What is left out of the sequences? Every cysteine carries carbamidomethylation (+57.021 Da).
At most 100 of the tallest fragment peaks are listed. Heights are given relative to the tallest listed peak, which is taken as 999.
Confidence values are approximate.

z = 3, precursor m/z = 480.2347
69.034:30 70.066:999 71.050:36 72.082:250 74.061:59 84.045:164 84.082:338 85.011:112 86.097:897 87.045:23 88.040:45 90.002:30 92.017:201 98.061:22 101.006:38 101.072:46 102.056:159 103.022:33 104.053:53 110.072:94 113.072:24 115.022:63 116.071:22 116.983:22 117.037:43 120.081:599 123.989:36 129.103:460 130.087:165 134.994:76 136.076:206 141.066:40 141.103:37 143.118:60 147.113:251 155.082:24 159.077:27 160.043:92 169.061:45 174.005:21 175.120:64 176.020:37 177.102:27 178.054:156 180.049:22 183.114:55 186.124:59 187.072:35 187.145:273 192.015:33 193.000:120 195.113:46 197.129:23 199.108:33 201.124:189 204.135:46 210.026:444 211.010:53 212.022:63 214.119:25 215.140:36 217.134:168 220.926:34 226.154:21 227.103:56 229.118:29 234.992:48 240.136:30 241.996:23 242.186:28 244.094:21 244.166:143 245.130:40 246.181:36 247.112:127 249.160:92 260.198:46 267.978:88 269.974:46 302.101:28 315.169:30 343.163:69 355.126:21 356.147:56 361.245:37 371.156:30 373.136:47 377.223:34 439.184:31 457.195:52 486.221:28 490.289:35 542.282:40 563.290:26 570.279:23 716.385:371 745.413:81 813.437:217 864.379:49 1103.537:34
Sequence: EGFLKGEDGEMVK
How sure: almost certain
Next best: none in contention
Modified residues: none; Calculated mass: 1437.6810 Da; Error: +0.9 ppm; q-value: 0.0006; Protein: Caspase-14 (CASP14, P31944); Neutral mass: 1437.682 Da
Matched peaks:
72.082: immonium V
74.061: y1^2
84.045: immonium E-H2O
84.082: immonium K-NH3
86.097: immonium L/I
88.040: immonium D
102.056: a1
104.053: immonium M
120.081: immonium F
129.103: y1-H2O
130.087: y1-NH3
147.113: y1
159.077: a2
169.061: b2-H2O
187.072: b2
246.181: y2
302.101: internal GED
315.169: internal KGE
377.223: y3
563.290: y5
864.379: y8

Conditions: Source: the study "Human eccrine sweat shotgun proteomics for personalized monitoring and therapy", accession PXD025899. Sample organism: Homo sapiens. Sample details: material: eccrine sweat; clinical group: healthy. The sample was digested using trypsin. The data come from Q Exactive Plus. Note that fragments of known charge are reported as if singly charged.